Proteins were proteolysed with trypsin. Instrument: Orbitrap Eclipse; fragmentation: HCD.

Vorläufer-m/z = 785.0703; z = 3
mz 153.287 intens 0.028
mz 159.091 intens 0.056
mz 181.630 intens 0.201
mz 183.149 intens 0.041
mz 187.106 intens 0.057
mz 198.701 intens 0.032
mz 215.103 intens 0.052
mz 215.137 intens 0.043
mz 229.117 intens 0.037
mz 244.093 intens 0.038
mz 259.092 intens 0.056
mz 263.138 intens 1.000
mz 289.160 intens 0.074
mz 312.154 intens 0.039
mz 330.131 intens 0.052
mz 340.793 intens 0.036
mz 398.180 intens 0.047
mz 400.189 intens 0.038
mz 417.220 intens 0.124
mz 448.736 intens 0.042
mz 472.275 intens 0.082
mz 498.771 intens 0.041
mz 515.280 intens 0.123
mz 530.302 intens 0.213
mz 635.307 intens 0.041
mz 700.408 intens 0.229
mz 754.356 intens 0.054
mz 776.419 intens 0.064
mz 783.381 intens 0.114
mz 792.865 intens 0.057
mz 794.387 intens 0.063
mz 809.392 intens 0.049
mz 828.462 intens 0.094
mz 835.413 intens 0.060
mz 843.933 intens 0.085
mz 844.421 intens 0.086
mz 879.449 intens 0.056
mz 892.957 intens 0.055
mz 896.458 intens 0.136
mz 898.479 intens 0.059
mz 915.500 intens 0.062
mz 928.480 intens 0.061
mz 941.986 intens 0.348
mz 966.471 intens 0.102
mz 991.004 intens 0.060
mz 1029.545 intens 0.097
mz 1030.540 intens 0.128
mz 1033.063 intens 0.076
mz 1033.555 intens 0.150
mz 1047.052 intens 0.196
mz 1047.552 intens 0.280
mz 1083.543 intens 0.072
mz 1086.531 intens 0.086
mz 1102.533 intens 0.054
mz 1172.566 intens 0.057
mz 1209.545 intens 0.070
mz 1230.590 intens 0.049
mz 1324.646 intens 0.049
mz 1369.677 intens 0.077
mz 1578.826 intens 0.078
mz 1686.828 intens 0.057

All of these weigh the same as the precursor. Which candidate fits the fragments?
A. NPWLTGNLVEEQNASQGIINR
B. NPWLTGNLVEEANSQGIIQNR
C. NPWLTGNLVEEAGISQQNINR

Answer: B
b and y ions that find a matching peak: 5 for A, 12 for B and 7 for C.

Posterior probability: 90%
What each peak is:
  289.160 y2 +NR
  417.220 y3 +Q
  530.302 y4 +I
  700.408 y6 +GI
  828.462 y7 +Q
  915.500 y8 +S
  1029.545 y9 +N
  515.280 y9^2
  398.180 b3 +NPW
  783.381 b7
  896.458 b8 +L
  1324.646 b12
  400.189 y3-NH3
  898.479 y8-NH3
  1083.543 y10-NH3
  879.449 b8-NH3
  330.131 int EEA
  159.091 immonium W